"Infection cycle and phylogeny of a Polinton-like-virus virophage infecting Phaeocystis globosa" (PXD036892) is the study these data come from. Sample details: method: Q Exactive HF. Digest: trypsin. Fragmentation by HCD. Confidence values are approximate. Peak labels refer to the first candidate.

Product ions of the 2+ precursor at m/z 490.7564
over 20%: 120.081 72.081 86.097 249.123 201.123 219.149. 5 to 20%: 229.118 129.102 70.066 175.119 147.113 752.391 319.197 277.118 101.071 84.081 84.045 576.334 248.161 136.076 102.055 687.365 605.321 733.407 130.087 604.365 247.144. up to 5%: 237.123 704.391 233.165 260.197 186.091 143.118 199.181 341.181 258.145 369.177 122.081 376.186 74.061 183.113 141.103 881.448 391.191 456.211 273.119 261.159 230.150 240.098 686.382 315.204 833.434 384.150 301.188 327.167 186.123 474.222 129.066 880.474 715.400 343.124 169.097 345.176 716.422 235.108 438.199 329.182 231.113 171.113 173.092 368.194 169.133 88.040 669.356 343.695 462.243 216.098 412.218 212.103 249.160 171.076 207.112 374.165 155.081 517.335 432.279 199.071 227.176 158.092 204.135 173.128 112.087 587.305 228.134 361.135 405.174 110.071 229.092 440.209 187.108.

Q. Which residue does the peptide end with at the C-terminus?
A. Arginine, i.e. R.

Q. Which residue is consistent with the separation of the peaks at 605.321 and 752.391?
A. Gap: 147.070 | Match: phenylalanine (F) | Residue mass: 147.068

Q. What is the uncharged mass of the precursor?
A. The m/z less the proton mass (1.00728), all multiplied by 2, is 979.498 Da.

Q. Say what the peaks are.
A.
175.12 y1
391.19 y3
605.32 y5
752.39 y6
229.12 b2
376.19 b3
158.09 y1-NH3
273.12 y2-NH3
374.17 y3-NH3
201.12 a2
233.17 internal-FL-CO
249.12 internal-EF-CO
261.16 internal-FL
277.12 internal-EF
72.08 imm(V)
74.06 imm(T)
84.05 imm(E-H2O)
86.10 imm(L/I)
88.04 imm(D)
102.06 imm(E)
112.09 imm(R-NH3)
120.08 imm(F)

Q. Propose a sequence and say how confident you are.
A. VEFLTTDR - highly likely, 95%

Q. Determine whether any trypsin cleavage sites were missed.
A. Zero missed sites.

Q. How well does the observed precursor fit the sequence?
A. By calculation the m/z is 490.7560, which means an error of +0.8 ppm.